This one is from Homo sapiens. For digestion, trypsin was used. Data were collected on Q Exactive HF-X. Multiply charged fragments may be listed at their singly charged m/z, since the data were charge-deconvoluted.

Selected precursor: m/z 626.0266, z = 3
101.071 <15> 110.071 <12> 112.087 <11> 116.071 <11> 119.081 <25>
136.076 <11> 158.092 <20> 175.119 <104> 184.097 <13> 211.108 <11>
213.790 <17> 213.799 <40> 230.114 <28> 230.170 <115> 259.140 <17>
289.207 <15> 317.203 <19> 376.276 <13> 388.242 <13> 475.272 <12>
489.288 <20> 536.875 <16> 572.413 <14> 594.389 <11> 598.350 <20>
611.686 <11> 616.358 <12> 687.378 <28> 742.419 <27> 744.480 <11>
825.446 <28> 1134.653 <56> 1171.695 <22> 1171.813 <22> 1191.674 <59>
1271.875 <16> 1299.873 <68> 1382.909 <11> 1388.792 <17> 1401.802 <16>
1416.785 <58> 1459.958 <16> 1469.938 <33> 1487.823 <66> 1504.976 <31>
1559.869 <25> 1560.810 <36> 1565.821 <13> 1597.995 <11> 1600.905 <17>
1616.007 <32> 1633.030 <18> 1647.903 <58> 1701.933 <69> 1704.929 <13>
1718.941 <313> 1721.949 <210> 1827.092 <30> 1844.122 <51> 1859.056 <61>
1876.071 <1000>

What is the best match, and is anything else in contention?
1. (+229.16)-SSASSQK(+229.16)GPQALTR [0.99]

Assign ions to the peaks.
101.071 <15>[immonium Q] 110.071 <12>[unassigned] 112.087 <11>[immonium R-NH3] 116.071 <11>[unassigned] 119.081 <25>[unassigned]
136.076 <11>[unassigned] 158.092 <20>[y1-NH3] 175.119 <104>[y1] 184.097 <13>[unassigned] 211.108 <11>[unassigned]
213.790 <17>[unassigned] 213.799 <40>[unassigned] 230.114 <28>[unassigned] 230.170 <115>[whole tag] 259.140 <17>[y2-NH3]
289.207 <15>[a1] 317.203 <19>[b1] 376.276 <13>[unassigned] 388.242 <13>[unassigned] 475.272 <12>[b3]
489.288 <20>[unassigned] 536.875 <16>[unassigned] 572.413 <14>[unassigned] 594.389 <11>[unassigned] 598.350 <20>[unassigned]
611.686 <11>[unassigned] 616.358 <12>[unassigned] 687.378 <28>[unassigned] 742.419 <27>[y7] 744.480 <11>[unassigned]
825.446 <28>[unassigned] 1134.653 <56>[b7] 1171.695 <22>[unassigned] 1171.813 <22>[unassigned] 1191.674 <59>[b8]
1271.875 <16>[unassigned] 1299.873 <68>[unassigned] 1382.909 <11>[unassigned] 1388.792 <17>[a10] 1401.802 <16>[y11]
1416.785 <58>[b10] 1459.958 <16>[unassigned] 1469.938 <33>[unassigned] 1487.823 <66>[b11] 1504.976 <31>[unassigned]
1559.869 <25>[y13] 1560.810 <36>[unassigned] 1565.821 <13>[unassigned] 1597.995 <11>[unassigned] 1600.905 <17>[b12]
1616.007 <32>[unassigned] 1633.030 <18>[unassigned] 1647.903 <58>[unassigned] 1701.933 <69>[unassigned] 1704.929 <13>[unassigned]
1718.941 <313>[unassigned] 1721.949 <210>[unassigned] 1827.092 <30>[unassigned] 1844.122 <51>[unassigned] 1859.056 <61>[unassigned]
1876.071 <1000>[precursor]